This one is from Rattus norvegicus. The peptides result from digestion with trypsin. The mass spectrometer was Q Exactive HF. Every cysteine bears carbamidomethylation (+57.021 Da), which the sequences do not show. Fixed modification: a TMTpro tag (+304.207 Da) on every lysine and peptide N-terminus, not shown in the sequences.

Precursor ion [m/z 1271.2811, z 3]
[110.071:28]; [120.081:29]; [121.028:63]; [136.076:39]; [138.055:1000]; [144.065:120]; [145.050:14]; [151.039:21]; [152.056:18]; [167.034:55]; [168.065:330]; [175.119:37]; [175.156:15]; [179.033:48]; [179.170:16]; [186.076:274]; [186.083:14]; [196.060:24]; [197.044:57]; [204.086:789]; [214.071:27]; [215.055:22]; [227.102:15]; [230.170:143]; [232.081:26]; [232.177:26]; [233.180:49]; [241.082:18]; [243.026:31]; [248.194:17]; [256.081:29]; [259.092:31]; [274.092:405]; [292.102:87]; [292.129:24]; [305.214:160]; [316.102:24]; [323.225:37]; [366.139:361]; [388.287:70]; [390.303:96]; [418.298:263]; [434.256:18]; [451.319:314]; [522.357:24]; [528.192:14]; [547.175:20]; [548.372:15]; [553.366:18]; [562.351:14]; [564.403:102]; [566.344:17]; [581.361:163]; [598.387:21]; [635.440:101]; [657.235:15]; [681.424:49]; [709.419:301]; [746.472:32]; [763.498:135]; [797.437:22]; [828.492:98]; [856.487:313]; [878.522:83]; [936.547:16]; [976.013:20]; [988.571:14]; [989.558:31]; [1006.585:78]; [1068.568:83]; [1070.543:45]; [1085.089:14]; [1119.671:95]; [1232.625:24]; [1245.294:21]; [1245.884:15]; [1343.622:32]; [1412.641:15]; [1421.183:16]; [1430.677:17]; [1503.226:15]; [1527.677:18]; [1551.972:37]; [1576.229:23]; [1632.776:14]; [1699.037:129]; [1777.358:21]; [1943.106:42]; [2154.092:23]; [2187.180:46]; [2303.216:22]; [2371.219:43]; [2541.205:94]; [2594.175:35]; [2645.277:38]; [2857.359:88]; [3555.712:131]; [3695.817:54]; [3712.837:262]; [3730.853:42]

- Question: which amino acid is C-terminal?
  Residue: lysine (K).

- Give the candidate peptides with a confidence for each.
  IYQFPDCDS(+79.97)DEDEDFKLQDQALK (very high)

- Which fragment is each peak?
  451.319 y1, 564.403 y2, 635.440 y3, 763.498 y4, 878.522 y5, 1006.585 y6, 1119.671 y7, 1551.972 y8, 1699.037 y9, 1943.106 y11, 2187.180 y13, 418.298 b1, 581.361 b2, 709.419 b3, 856.487 b4, 1068.568 b6, 1343.622 b8, 746.472 y4-NH3, 988.571 y6-H2O, 989.558 y6-NH3, 1085.089 y13-H2O^2, 2371.219 y15-H3PO4, 1503.226 y20-H3PO4^2, 1412.641 b9-H3PO4, 1527.677 b10-H3PO4, 390.303 a1, 553.366 a2, 681.424 a3, 828.492 a4, 120.081 Imm-F, 136.076 Imm-Y, 305.214 cleaved tag

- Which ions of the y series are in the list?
  y1, y2, y3, y4, y5, y6, y7, y8, y9, y11 and y13.

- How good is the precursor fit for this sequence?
  m/z calculated: 1271.2792. Resulting error: +1.5 ppm.